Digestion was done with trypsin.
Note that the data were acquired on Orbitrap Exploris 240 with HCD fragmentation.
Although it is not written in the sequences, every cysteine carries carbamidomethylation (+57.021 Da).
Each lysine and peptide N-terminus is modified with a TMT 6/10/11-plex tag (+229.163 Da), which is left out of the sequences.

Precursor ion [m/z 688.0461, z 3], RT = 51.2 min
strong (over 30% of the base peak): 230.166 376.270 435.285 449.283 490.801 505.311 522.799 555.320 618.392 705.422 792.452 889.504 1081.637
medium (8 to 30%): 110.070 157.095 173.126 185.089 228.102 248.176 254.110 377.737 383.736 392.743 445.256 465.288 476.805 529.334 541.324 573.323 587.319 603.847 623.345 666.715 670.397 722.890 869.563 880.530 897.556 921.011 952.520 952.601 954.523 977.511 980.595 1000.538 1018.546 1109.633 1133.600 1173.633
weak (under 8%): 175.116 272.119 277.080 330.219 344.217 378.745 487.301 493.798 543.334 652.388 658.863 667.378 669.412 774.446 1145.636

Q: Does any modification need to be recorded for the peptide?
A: Yes, this peptide carries oxidation on M7.

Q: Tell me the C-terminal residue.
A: It is lysine (K).

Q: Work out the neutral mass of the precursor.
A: The m/z less the proton mass (1.00728), all multiplied by 3, is 2061.116 Da.

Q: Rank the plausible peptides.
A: RITSPLM[Oxidation]EPSSIEK
Match probability: 0.90
Alternative assignments: nothing close

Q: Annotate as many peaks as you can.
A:
m/z 157.095: int. SP-CO
m/z 185.089: int. SP
m/z 230.166: cleaved tag
m/z 254.110: int. PSS-H2O
m/z 272.119: int. PSS
m/z 277.080: int. M[Oxidation]E
m/z 344.217: b4++
m/z 376.270: y1
m/z 383.736: b5-H2O++
m/z 392.743: b5++
m/z 445.256: y6++
m/z 449.283: b6++
m/z 487.301: y2-H2O
m/z 505.311: y2
m/z 522.799: b7++
m/z 587.319: b8++
m/z 618.392: y3
m/z 666.715: precursor-CH4SO+++
m/z 669.412: b4-H2O
m/z 670.397: b4-NH3
m/z 705.422: y4
m/z 774.446: y5-H2O
m/z 792.452: y5
m/z 869.563: a6
m/z 880.530: b6-NH3
m/z 889.504: y6
m/z 897.556: b6
m/z 980.595: b7-CH4SO
m/z 1000.538: y7-H2O
m/z 1018.546: y7
m/z 1109.633: b8-CH4SO
m/z 1145.636: a8
m/z 1173.633: b8

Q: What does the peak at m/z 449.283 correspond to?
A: At m/z 449.283: b6++, corresponding to the first 6 residues (RITSPL), charge 2+.